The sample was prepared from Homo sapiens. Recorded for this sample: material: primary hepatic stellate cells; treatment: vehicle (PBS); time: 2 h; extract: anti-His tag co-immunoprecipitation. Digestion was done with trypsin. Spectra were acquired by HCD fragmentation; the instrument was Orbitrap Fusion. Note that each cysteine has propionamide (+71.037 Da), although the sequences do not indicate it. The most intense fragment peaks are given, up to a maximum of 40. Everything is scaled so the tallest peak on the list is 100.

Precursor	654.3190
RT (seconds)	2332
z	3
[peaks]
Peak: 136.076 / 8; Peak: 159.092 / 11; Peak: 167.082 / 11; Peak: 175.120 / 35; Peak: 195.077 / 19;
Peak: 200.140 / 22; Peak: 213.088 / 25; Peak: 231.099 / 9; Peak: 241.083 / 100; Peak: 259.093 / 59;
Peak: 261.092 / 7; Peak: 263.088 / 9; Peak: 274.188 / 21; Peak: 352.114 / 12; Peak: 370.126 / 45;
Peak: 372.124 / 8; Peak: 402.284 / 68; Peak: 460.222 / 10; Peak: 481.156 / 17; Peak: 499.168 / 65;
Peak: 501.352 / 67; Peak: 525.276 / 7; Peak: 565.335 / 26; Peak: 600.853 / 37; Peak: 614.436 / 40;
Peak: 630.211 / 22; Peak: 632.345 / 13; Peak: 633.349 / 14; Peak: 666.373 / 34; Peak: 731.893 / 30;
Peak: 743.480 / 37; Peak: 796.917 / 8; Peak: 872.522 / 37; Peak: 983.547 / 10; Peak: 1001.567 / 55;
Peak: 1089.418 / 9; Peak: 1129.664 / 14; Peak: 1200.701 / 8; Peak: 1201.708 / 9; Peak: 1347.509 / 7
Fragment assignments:
* 175.120 = y1+ +R
* 274.188 = y2+ +V
* 402.284 = y3+ +K
* 501.352 = y4+ +V
* 614.436 = y5+ +L
* 743.480 = y6+ +E
* 872.522 = y7+ +E
* 1001.567 = y8+ +E
* 1129.664 = y9+ +K
* 565.335 = y9++
* 1200.701 = y10+ +A
* 600.853 = y10++
* 666.373 = y11++ +M
* 731.893 = y12++ +M
* 241.083 = b2+ +(-17.03)-QE
* 370.126 = b3+ +E
* 499.168 = b4+ +E
* 630.211 = b5+ +M
* 1089.418 = b9+
* 1347.509 = b11+ +EE
* 983.547 = y8-H2O+
* 352.114 = b3-H2O+
* 481.156 = b4-H2O+
* 213.088 = a2+
* 200.140 = int(AK)
* 231.099 = int(EE-CO)
* 259.093 = int(EE)
* 261.092 = int(EM)
* 263.088 = int(MM)
* 460.222 = int(MAKE)
* 1201.708 = y10+ 13C
Best match: (-17.03)-QEEEMMAKEEELVKVR (confidence 0.99)
Modified residues: cyclisation to pyroglutamate on the N-terminus; Molecular formula: C82H137N21O30S2; Calculated monoisotopic mass: 1959.9282 Da; Bonds covered: 14 of 15; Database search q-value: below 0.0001; From protein: Myosin-9 (MYH9, P35579); Neutral mass: 1959.935 Da; Residues whose order the peaks leave open: Q1-E2